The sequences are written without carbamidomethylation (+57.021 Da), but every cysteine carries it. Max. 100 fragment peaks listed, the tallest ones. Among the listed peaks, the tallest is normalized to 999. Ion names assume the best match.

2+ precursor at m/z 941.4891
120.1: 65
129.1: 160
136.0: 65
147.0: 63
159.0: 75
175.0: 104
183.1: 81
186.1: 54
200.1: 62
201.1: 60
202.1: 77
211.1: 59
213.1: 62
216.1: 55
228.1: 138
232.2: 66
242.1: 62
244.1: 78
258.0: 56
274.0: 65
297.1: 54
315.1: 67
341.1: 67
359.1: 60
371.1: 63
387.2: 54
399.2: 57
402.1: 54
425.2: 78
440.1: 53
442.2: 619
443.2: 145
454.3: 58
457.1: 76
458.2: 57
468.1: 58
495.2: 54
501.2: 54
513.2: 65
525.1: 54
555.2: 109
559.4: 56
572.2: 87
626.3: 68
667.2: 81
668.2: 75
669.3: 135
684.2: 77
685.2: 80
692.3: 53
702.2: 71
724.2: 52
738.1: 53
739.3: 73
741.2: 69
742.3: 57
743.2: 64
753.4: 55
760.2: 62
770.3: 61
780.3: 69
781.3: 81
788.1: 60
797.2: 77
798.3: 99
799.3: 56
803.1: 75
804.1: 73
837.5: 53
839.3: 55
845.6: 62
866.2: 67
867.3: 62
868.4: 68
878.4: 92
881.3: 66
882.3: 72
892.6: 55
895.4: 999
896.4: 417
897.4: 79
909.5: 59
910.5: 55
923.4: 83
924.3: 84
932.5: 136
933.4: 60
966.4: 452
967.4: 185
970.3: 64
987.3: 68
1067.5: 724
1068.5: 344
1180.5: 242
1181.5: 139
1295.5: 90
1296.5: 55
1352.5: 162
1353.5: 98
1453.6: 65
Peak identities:
895.4 y8
1067.5 y10
442.2 y4
966.4 y9
896.4 y8 isotope
1068.5 y10 isotope
1180.5 y11
967.4 y9 isotope
1352.5 y13
443.2 y4 isotope
1181.5 y11 isotope
228.1 b2
932.5 precursor-H2O 2+
669.3 y6
555.2 y5
175.0 y1
798.3 y7
1353.5 y13 isotope
878.4 y8-NH3
1295.5 y12
781.3 y7-NH3
685.2 b7-NH3
684.2 b7-H2O
797.2 b8-H2O
702.2 b7
780.3 y7-H2O
987.3 b10
315.1 b3
232.2 y2
1453.6 y14
513.2 b5-NH3
970.3 b10-NH3
200.1 a2
211.1 b2-NH3
799.3 y7 isotope
1296.5 y12 isotope
297.1 b3-H2O
Peptide: LNSNTGDITAPENIPLGR
Reliability: 0.99
Molecular formula: C79H132N24O29 | Mass error: +2.4 ppm | Bond coverage: 15 of 17 | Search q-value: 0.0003 | Protein match: Uncharacterized protein (A0A913X7I8) | Protein positions: 3361-3378 | Species: Exaiptasia diaphana | Order not shown by the fragments: L1-N2, P15-L16

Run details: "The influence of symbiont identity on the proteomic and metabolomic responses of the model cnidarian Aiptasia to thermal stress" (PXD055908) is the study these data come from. Sample origin: Exaiptasia diaphana. Sample details: material: host tissue fraction (symbionts removed). Digestion enzyme: trypsin. For these measurements the instrument was Orbitrap Fusion Lumos and fragmentation was done by HCD. Fragment m/z values are accurate only to about 0.5.